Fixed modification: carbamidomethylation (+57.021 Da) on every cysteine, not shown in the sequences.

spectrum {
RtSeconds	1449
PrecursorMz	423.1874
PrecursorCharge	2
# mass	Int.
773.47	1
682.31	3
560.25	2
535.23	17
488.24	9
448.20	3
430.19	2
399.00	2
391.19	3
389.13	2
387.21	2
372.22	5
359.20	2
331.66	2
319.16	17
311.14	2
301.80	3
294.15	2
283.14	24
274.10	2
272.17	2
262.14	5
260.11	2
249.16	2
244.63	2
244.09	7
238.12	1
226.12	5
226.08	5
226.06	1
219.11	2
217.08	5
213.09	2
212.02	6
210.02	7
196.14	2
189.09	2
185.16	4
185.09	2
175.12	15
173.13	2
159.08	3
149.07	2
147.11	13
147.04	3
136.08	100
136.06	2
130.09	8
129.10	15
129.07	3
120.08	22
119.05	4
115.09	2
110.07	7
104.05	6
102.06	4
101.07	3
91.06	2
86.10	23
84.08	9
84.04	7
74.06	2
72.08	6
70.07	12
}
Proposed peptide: YFSEGDK [very strong, 99%]
Modified residues: none | Chemical formula: C38H52N8O14 | Mass error: -0.1 ppm | Bonds covered: 6 of 6 | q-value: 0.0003 | Residues the ladder does not order: none
Peaks accounted for:
y1 +K: 147.11
y2 +D: 262.14
y3 +G: 319.16
y4 +E: 448.20
y5 +S: 535.23
y6 +F: 682.31
b2 +YF: 311.14
y1-H2O: 129.10
y1-NH3: 130.09
y4-H2O: 430.19
a2: 283.14
int(SE-CO): 189.09
int(SE): 217.08
int(SEG): 274.10
int(SEGD): 389.13
imm(E-H2O): 84.04
imm(K-NH3): 84.08
imm(E): 102.06
imm(F): 120.08
imm(Y): 136.08

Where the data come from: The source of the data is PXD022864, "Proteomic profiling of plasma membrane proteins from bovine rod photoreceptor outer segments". The study's record names Bos taurus and Mus musculus. The proteins were cleaved with trypsin. The instrument was Q Exactive HF, and the fragmentation method was HCD.